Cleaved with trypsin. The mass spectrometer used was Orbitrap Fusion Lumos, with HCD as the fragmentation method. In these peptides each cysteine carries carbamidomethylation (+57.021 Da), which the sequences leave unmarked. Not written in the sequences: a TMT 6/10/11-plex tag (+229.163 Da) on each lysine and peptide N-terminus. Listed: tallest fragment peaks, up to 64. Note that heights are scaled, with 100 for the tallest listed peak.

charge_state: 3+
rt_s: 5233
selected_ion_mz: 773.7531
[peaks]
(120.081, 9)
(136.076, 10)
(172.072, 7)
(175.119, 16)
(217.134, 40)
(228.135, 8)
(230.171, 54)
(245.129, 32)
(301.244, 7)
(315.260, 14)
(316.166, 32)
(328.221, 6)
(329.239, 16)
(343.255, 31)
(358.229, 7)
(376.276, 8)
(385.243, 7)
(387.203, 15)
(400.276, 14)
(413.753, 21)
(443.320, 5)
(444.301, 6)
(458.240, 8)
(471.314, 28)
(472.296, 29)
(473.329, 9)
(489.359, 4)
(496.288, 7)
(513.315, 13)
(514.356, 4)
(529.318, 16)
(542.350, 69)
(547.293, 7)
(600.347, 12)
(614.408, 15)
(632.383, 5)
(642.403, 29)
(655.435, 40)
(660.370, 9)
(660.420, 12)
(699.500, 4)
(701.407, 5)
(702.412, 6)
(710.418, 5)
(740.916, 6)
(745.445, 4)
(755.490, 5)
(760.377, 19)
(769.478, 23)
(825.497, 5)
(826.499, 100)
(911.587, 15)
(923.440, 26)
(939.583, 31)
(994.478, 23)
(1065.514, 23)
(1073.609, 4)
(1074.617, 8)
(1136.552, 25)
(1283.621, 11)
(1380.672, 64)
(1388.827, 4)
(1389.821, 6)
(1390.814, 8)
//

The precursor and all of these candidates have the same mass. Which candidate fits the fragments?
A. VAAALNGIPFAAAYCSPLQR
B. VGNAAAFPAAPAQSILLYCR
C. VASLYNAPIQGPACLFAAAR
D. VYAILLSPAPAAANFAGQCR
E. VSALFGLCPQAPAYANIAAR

Answer: A (VAAALNGIPFAAAYCSPLQR).

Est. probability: 0.99
Fragment matches: immonium F 120.081 | immonium Y 136.076 | int(NG) 172.072 | y1 175.119 | int(PF-CO) 217.134 | int(LN) 228.135 | cleaved tag 230.171 | int(PF) 245.129 | a1 301.244 | int(PFA) 316.166 | b1 329.239 | int(PFAA) 387.203 | b2 400.276 | a3 443.320 | int(PFAAA) 458.240 | b3 471.314 | y4-NH3 496.288 | y4 513.315 | a4 514.356 | b4 542.350 | y5 600.347 | b5 655.435 | y6 760.377 | b6 769.478 | b7 826.499 | a8 911.587 | y7 923.440 | b8 939.583 | y8 994.478 | y9 1065.514 | y10 1136.552 | y11 1283.621 | y12 1380.672